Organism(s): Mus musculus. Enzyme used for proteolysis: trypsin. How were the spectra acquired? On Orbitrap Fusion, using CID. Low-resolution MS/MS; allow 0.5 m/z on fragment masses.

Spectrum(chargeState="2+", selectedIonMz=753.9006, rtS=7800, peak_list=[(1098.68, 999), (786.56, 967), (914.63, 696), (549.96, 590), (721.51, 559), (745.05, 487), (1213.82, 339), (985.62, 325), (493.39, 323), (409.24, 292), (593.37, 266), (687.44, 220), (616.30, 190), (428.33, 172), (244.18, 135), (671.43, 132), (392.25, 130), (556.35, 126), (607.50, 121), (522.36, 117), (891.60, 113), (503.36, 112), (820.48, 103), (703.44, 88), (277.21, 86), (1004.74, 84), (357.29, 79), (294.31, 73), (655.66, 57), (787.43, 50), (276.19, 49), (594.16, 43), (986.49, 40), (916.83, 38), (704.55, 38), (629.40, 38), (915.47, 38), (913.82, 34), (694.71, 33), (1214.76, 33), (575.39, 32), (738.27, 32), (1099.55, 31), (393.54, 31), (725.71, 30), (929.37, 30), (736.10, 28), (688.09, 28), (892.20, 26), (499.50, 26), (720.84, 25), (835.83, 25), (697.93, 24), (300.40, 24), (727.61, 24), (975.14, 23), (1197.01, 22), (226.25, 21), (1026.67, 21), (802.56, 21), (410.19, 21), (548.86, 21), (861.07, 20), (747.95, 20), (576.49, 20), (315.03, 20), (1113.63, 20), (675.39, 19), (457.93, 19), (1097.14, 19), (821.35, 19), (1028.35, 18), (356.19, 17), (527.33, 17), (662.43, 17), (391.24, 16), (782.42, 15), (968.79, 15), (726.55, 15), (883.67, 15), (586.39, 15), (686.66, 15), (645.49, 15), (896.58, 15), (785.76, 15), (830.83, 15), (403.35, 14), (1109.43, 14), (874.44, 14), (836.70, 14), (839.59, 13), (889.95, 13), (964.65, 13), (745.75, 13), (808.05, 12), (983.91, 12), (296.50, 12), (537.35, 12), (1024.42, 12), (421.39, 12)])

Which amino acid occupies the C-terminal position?
It is phenylalanine (F).

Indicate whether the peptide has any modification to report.
Yes. Modification list: a TMT 6/10/11-plex tag on the N-terminus.

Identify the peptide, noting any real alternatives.
[+229.1629]-SGELAVQALDQF
Match probability: 99%
Alternative assignments: n/a

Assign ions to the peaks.
294.31 y2+; 409.24 y3+; 522.36 y4+; 593.37 y5+; 721.51 y6+; 820.48 y7+; 891.60 y8+; 1004.74 y9+; 503.36 b3+; 616.30 b4+; 687.44 b5+; 786.56 b6+; 914.63 b7+; 985.62 b8+; 1098.68 b9+; 1213.82 b10+; 276.19 y2-H2O+; 277.21 y2-NH3+; 392.25 y3-NH3+; 575.39 y5-H2O+; 703.44 y6-H2O+; 802.56 y7-H2O+; 357.29 b2-NH3+; 745.05 precursor-H2O++; 410.19 y3+ isotope; 704.55 y6-H2O+ isotope; 787.43 b6+ isotope; 821.35 y7+ isotope; 915.47 b7+ isotope; 986.49 b8+ isotope; 1099.55 b9+ isotope; 1214.76 b10+ isotope

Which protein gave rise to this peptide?
Very long-chain specific acyl-CoA dehydrogenase, mitochondrial (Acadvl, P50544), residues 533 to 544.

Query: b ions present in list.
b3, b4, b5, b6, b7, b8, b9 and b10.

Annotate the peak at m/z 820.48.
mz=820.48; ion=y7+; description=the last 7 residues (VQALDQF), charge 1+